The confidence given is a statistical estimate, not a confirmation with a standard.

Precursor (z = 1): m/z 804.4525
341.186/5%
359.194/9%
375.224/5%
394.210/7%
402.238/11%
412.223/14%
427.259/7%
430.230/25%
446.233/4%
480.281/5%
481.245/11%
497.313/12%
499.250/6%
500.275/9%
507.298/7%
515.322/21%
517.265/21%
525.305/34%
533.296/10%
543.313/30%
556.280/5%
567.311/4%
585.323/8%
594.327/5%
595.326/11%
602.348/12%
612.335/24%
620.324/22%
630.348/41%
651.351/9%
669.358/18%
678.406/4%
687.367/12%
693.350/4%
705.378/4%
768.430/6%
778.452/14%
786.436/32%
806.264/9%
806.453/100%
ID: ALSGTLSGV (0.99)
Mods: none; Precursor error: +7.9 ppm; Share of listed intensity explained: 54%; Cleavages seen: 6 of 8; Source protein: DNA replication licensing factor MCM5 (MCM5, P33992); Position in protein: 652-660; Neutral mass: 803.445 Da; Residues whose order the peaks leave open: A1-L2, G4-T5
Marked peaks: {"b7": 630.348, "b6-H2O": 525.305, "p-H2O": 786.436, "b6": 543.313, "b5": 430.230, "b7-H2O": 612.335, "y7": 620.324, "a6": 515.322, "b8-H2O": 669.358, "b5-H2O": 412.223, "b8": 687.367, "a7": 602.348, "a5": 402.238, "y6": 533.296, "LSGT internal": 359.194, "y4": 375.224}

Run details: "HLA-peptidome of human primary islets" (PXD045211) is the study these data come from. Derived from Homo sapiens. The study asks how interferon-alpha changes the HLA class I peptide repertoire presented by pancreatic beta cells, relevant to type 1 diabetes. This dataset holds the validation arm: HLA-I-bound peptides eluted from untreated primary human islet preparations from two non-diabetic donors, each injected twice. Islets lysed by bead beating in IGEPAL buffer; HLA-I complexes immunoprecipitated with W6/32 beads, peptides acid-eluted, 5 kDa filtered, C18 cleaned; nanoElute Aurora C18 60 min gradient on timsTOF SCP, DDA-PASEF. Experimental condition: material: pancreatic islets; clinical group: non-diabetic donor; treatment: none (untreated); extract: HLA class I-bound peptides (W6/32 immunoprecipitation). The samples were not digested with a protease. Instrument = timsTOF SCP.